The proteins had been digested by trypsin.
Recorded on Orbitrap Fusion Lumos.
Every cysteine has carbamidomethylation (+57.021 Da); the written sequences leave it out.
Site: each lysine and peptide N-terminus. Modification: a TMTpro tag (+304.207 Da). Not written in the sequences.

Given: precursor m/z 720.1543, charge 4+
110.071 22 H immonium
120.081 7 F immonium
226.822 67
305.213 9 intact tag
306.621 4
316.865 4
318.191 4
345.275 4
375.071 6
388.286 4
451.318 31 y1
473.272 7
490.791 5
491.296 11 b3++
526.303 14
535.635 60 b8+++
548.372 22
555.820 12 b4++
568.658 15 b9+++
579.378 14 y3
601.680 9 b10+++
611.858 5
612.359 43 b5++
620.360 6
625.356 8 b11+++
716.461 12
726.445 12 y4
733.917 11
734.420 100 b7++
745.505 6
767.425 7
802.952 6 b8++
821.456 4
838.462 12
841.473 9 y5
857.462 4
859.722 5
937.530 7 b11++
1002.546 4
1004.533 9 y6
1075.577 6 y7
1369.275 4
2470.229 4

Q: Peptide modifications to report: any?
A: No.

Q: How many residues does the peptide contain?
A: Length: 17 residues.

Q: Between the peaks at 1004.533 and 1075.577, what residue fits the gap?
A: The two peaks differ by 71.044; this matches alanine (A), residue mass 71.037.

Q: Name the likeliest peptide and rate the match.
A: KEDELPFHVVAYDFGAK (confidence 99%)
Looks chimeric with: SVEFAVFAGPANDPK (3+, m/z 719.73): 548.37 y2, 620.36 b3, 767.43 b4, 838.46 b5, 1002.55 y7